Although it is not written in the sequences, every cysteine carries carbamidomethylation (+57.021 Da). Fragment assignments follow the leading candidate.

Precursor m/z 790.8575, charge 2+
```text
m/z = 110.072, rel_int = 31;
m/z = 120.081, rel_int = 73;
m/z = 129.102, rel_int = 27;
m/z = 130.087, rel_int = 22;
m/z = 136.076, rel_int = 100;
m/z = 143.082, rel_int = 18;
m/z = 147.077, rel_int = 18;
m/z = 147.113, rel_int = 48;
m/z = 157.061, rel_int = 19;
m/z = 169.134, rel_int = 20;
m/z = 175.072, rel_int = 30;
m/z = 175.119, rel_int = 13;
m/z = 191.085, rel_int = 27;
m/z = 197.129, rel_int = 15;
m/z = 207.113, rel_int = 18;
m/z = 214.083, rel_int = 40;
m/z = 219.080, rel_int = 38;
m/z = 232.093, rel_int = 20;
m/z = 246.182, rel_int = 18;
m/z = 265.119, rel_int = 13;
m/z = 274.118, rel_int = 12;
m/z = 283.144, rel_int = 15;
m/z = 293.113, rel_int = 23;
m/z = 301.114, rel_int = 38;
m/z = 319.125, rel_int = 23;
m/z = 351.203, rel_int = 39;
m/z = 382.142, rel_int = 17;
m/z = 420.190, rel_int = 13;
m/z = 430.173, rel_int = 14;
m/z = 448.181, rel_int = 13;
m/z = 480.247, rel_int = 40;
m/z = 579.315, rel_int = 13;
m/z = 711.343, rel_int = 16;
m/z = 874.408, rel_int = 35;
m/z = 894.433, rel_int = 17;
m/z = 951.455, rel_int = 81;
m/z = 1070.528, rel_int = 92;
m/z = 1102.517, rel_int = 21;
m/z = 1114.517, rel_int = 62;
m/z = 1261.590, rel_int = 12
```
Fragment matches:
y1: 175.119
y6: 711.343
y7: 874.408
y9: 1070.528
b2: 219.080
b3: 382.142
a2: 191.085
imm Y: 136.076
Best match: SMYEPVYTSQYGR
Probability: 95%
Other possibilities: none close
Modifications: none
Calculated mass: 1579.6977 Da
Mass error: +1.7 ppm
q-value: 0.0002
From protein: Aggrecan core protein (CELE_T23E7.2, Q8MXJ1)
Likely co-fragmented peptide: SSGSFYGSNNVEGFK (2+, m/z 790.35): y1 147.113, b2 175.072, b3 232.093, b4 319.125, y3 351.203, y4 480.247, y5 579.315, y8 894.433, y9 951.455, y10 1114.517, y11 1261.590

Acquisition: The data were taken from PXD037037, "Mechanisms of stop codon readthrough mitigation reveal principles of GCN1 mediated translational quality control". The study's record names Caenorhabditis elegans and Homo sapiens. The sample was digested using trypsin. Measured on Q Exactive HF (HCD).